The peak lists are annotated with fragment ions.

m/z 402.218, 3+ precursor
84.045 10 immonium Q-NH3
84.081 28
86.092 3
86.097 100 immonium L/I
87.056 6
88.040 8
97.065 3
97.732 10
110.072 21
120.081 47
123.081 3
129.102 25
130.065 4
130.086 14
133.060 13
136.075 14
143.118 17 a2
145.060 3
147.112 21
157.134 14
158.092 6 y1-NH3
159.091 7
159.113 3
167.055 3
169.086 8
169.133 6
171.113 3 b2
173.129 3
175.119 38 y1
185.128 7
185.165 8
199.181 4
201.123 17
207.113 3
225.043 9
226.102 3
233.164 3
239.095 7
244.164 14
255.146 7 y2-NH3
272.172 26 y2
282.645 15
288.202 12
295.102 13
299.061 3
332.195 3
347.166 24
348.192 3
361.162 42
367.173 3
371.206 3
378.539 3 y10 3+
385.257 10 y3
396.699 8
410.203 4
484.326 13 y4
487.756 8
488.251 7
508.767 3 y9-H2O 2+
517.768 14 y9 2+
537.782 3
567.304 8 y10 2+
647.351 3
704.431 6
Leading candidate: AVAQALEVIPR with a calcium ion in place of two protons (+37.947 Da); the site is not settled
Confidence in the match: 90%
Protein match: T-complex protein 1 subunit gamma (Cct3, P80318) | Protein positions: 439-449 | Measured neutral mass: 1203.632 Da

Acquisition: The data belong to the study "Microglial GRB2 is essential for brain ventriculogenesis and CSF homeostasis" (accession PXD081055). Derived from Mus musculus. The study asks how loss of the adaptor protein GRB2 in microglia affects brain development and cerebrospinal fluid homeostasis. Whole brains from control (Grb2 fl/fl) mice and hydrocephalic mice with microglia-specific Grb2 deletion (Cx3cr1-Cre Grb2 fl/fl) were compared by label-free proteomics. The sample: material: whole brain; genotype: wild type (Grb2 fl/fl control). The proteins had been digested by trypsin. The instrument in this experiment was Q Exactive Plus; ions were fragmented by HCD.